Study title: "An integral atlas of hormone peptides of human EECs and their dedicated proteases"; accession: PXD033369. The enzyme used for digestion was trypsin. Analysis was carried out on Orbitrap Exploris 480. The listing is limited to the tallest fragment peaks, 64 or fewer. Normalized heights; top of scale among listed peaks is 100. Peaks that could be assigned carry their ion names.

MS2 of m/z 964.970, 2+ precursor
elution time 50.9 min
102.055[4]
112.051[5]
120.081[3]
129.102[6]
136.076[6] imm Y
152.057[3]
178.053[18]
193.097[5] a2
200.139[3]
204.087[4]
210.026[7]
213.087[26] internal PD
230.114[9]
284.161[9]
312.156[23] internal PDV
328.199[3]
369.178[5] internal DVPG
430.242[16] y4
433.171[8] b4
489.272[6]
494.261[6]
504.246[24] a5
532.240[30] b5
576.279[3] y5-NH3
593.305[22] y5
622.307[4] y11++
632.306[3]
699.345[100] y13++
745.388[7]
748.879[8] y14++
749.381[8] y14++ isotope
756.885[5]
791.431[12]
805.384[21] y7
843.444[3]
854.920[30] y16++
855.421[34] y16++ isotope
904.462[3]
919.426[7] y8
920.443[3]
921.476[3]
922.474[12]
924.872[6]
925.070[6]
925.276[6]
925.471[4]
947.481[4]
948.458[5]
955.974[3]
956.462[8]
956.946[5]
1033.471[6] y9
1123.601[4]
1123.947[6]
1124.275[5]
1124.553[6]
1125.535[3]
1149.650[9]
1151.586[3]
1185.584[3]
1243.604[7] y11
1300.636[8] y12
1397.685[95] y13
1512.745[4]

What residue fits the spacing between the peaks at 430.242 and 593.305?
A residue mass of 163.063, that of tyrosine (Y), matches the observed gap of 163.063.

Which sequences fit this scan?
GYPDVPGPLNNPDYPGTR
Estimated confidence: confident

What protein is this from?
Transmembrane channel-like protein 5 (TMC5, Q6UXY8), residues 34 to 51.

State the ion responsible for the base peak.
m/z: 699.345 | Ion: y13++ | Description: the last 13 residues (PGPLNNPDYPGTR), charge 2+

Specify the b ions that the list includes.
b4 and b5.